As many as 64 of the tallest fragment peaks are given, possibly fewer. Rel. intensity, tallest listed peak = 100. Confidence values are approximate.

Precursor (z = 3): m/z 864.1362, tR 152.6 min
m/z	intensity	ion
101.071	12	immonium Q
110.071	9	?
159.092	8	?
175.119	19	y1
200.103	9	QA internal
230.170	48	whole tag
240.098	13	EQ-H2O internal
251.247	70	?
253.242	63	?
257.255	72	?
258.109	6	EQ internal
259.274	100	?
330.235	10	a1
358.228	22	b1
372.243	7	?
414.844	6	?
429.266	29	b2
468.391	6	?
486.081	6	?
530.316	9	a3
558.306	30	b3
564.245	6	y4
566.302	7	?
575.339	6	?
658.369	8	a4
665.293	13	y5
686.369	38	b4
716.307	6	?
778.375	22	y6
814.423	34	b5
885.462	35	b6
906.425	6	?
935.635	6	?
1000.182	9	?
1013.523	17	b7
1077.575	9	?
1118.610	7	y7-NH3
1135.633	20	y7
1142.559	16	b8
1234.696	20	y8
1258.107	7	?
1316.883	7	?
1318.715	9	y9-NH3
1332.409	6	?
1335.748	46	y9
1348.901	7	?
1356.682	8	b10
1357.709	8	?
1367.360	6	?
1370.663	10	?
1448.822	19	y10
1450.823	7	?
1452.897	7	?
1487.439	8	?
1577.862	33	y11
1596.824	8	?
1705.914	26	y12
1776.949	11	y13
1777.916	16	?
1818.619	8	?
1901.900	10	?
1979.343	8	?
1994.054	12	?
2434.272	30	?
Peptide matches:
1) [TMT6plex]-QAEQQAQELTVK[TMT6plex]LTEMER - 99%
PTMs: a TMT 6/10/11-plex tag on the N-terminus and a TMT 6/10/11-plex tag on K12 | Molecular formula: C104[13C]8H190N28[15N]2O37S | Error: +1.1 ppm | From protein: Myosin heavy chain (MGAL_10B062845, A0A8B6EPW8) | Residues: 781-798 | Neutral mass: 2589.387 Da | Order taken from the database: E15-E17

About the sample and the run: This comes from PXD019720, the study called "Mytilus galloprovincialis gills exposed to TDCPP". The analysed material came from Mytilus galloprovincialis. Digestion protease: trypsin. Instrument used: LTQ Orbitrap Elite.